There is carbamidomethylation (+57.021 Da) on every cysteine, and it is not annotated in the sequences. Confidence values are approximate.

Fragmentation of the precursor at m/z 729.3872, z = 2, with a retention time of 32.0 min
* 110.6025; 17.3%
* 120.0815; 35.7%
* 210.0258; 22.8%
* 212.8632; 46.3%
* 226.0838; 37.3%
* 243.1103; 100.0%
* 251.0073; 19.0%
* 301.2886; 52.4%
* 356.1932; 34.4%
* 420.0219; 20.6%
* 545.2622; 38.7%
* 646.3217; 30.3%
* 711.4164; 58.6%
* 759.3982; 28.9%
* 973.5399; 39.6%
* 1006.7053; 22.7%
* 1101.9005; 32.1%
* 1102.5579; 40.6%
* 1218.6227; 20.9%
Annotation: 545.2622 (y5), 646.3217 (y6), 759.3982 (y7), 973.5399 (y9), 1102.5579 (y10), 243.1103 (b2), 356.1932 (b3), 226.0838 (b2-NH3)
Candidate: NQIETLLTPEGSR
Assignment confidence: 0.99
Modifications: none
Chemical formula: C61H104N18O23
Calculated monoisotopic mass: 1456.7522 Da
Error: +5.3 ppm
Matched intensity: 50%
Bonds covered: 6 of 12
Protein: Collagen alpha-2(I) chain (COL1A2, P08123)
Protein's organism: Homo sapiens
Measured neutral mass: 1456.760 Da

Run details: The sample derives from Homo sapiens. Sample conditions: material: explant culture medium; clinical group: normal (Collins grade 0-1); treatment: no treatment; time: pooled medium days 3-21; medium: low-glucose phenol red-free DMEM. The protease here was trypsin. Tandem mass spectra were obtained on Q Exactive HF-X by means of HCD fragmentation.